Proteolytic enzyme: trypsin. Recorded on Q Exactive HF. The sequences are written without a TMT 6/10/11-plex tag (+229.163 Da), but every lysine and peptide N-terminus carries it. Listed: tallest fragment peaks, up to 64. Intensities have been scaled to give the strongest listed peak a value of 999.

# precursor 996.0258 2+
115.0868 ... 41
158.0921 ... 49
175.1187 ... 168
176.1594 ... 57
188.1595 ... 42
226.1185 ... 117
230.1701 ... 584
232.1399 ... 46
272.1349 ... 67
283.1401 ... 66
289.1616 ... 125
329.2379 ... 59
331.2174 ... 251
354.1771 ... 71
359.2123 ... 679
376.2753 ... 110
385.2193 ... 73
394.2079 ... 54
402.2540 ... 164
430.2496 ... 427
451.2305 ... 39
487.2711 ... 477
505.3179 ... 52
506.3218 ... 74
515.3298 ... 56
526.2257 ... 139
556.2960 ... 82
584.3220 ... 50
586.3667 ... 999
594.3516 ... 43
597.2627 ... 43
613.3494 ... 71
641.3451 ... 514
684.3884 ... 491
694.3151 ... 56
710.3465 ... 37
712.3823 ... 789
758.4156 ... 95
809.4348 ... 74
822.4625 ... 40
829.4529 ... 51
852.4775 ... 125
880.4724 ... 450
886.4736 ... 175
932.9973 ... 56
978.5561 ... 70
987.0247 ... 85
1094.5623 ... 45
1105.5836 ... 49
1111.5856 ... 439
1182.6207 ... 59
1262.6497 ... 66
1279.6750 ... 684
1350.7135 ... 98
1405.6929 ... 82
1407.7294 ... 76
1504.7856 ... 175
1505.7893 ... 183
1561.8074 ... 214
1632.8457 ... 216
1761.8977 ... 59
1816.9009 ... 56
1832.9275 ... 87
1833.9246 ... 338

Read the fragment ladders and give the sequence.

Precursor neutral mass is 1990.037 Da (m/z 996.0258, charge state 2+).

y series read C-terminus first; origin at water plus a proton (19.018):
y1 175.1187: +156.1009 = R
y2 232.1399: +57.0212 = G
y3 289.1616: +57.0217 = G
y5 515.3298: +226.1682 = a mass that would fit L/I + L/I
y6 586.3667: +71.0369 = A
y8 758.4156: +172.0489 = a gap, perhaps D + G
y9 829.4529: +71.0373 = A
y10 886.4736: +57.0207 = G
y12 1111.5856: +225.1120 = a gap, perhaps P + Q
y13 1182.6207: +71.0351 = A
y14 1279.6750: +97.0543 = P
y15 1350.7135: +71.0385 = A
y16 1407.7294: +57.0159 = G
y17 1504.7856: +97.0562 = P
y18 1561.8074: +57.0218 = G
y19 1632.8457: +71.0383 = A
Remainder from the last y ion to MH+: 358.20 = E with the terminal +229.16

b series, N-terminal residue first, counted from a proton (1.007):
b1 359.2123: +358.2050 = E with the terminal +229.16
b2 430.2496: +71.0373 = A
b3 487.2711: +57.0215 = G
b4 584.3220: +97.0509 = P
b5 641.3451: +57.0231 = G
b6 712.3823: +71.0372 = A
b7 809.4348: +97.0525 = P
b8 880.4724: +71.0376 = A
b10 1105.5836: +225.1112 = a gap, perhaps P + Q
b(n) 1405.6929: +300.1093 = a gap, perhaps H + Y, or N + W

Putting the steps together: EAGPGAPA<225.1112>GA<172.0489>A<226.1682>GGR. This is not a full sequence.

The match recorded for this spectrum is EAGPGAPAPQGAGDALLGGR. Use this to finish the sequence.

225.1112 = PQ (calculated 225.111)
172.0489 = GD (calculated 172.048)
226.1682 = LL (calculated 226.168)
Whole peptide: calculated 1990.043 Da, measured 1990.037.

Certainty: 0.99
Fragment annotation:
  175.1187 y1
  232.1399 y2
  289.1616 y3
  515.3298 y5
  586.3667 y6
  758.4156 y8
  829.4529 y9
  886.4736 y10
  1111.5856 y12
  556.2960 y12++
  1182.6207 y13
  1279.6750 y14
  1350.7135 y15
  1407.7294 y16
  1504.7856 y17
  1561.8074 y18
  1632.8457 y19
  359.2123 b1
  430.2496 b2
  487.2711 b3
  584.3220 b4
  641.3451 b5
  712.3823 b6
  809.4348 b7
  880.4724 b8
  1105.5836 b10
  1405.6929 b14
  158.0921 y1-NH3
  272.1349 y3-NH3
  385.2193 y4-NH3
  1094.5623 y12-NH3
  1262.6497 y14-NH3
  331.2174 a1
  613.3494 a5
  684.3884 a6
  852.4775 a8
  987.0247 prec-H2O++
  226.1185 internal-PQ
  283.1401 internal-PQG
  354.1771 internal-APQG
  394.2079 internal-PAPQ
  451.2305 internal-PAPQG
  526.2257 internal-PQGAGD
  230.1701 tag ion
  1505.7893 y17 isotope